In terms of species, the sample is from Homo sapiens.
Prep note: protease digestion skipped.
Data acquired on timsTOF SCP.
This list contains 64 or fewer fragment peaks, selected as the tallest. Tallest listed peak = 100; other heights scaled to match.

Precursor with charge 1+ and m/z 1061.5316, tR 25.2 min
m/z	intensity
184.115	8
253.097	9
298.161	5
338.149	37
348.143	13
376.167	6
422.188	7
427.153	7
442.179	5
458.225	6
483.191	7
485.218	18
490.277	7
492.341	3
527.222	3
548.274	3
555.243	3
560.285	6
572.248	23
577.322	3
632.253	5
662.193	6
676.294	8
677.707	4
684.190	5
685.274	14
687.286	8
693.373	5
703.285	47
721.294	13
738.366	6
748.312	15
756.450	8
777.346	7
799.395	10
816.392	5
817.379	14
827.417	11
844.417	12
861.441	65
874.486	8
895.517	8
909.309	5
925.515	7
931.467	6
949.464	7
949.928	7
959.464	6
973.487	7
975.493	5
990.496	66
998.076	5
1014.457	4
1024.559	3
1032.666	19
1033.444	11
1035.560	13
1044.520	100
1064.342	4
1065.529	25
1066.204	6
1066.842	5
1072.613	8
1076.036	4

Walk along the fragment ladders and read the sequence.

The uncharged mass of the precursor at m/z 1061.5316 (1+) is 1060.524 Da.

y series, read from the C-terminus, beginning at water plus a proton (19.018):
y? 490.277: +471.259 = a gap that this step does not resolve
y? 577.322: +87.045 = S
y? 861.441: +284.119 = a gap that may be F + H (this step gives no order)
y? 990.496: +129.055 = E
Subtracting the last y ion from MH+: 71.04 = A

The b series is read from the N-terminus and starts from a proton (1.007):
b? 338.149: +337.142 = a gap that this step does not resolve
b? 485.218: +147.069 = F
b? 572.248: +87.030 = S
b? 703.285: +131.037 = M
Mass difference, last b ion to MH+ minus H2O: 340.24 = a gap that this step does not resolve

b 338.149 plus y 861.441 differs from the neutral mass plus two protons by 137.05 = H

Putting the steps together: AEHFSM(340.24 Da). This is not a full sequence.

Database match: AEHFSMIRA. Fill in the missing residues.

340.24 Da is IRA, whose residues add up to 340.222.
The peptide's calculated mass is 1060.512 Da.

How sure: 99%
Assignments: y(4) = 490.28; y(5) = 577.32; y(7) = 861.44; y(8) = 990.50; b(3) = 338.15; b(4) = 485.22; b(5) = 572.25; b(6) = 703.29; b(7) = 816.39; y(5)-NH3 = 560.29; y(7)-NH3 = 844.42; y(8)-NH3 = 973.49; b(6)-H2O = 685.27; precursor-NH3 = 1044.52